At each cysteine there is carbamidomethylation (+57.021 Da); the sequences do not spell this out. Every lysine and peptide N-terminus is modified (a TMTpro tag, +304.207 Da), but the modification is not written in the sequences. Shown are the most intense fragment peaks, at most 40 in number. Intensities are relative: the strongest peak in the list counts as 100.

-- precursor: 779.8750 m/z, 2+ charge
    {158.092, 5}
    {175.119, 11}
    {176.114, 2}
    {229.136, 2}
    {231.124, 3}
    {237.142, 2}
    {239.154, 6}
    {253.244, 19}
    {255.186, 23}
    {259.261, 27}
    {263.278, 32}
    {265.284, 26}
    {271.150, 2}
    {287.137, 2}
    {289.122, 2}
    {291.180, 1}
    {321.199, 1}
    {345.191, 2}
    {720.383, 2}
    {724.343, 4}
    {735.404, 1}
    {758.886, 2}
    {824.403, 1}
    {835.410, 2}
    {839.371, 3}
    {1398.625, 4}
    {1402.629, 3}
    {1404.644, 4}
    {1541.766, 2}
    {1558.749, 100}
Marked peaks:
1558.75  p
175.12  y1
158.09  y1-NH3
724.34  y5
839.37  y6
835.41  b5
720.38  b4
Likeliest peptide: QATDDCEFLR
Probability correct: 0.90
Other possibilities: none close
Calculated monoisotopic mass: 1557.7418 Da
Mass error: -4.1 ppm
Cleavages seen: 3 of 9
Order not shown by the fragments: Q1-D4, C6-L9

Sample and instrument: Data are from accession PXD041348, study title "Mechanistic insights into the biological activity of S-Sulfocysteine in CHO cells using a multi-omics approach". This sample is of Cricetulus griseus origin. Conditions of this sample: run type: fraction series; strain: CHO-K1 GS; material: cells; extract: tryptic peptides, high pH reversed-phase fraction; fraction: fraction 1. Proteins were cut into peptides with trypsin. Run on timsTOF Pro.